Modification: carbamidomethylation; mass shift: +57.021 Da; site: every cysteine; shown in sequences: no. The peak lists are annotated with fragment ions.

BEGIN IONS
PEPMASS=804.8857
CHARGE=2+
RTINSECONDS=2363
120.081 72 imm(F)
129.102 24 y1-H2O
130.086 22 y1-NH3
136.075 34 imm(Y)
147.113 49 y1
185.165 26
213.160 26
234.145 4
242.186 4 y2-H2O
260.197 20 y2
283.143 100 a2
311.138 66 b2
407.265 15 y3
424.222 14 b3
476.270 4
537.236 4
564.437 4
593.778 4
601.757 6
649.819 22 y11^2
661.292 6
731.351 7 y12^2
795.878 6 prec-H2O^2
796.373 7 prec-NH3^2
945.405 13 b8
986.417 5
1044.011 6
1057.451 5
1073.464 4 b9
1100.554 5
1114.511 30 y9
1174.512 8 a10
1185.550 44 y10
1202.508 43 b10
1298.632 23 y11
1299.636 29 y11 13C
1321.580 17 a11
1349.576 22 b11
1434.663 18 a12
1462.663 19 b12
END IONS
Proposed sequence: FYLAGNQEQEFLK with a sodium ion in place of a proton (+21.982 Da) (unlocalised)
Estimated confidence: good, 90%
Runners-up: n/a

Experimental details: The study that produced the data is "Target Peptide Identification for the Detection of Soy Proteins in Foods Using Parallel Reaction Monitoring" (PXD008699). Species of origin: Glycine max. Sample conditions: material: seed (soy ingredient); extract: Tris-HCl urea DTT PVPP buffer, tryptic digest. The protease here was trypsin. Spectra from Q Exactive, fragmentation method HCD.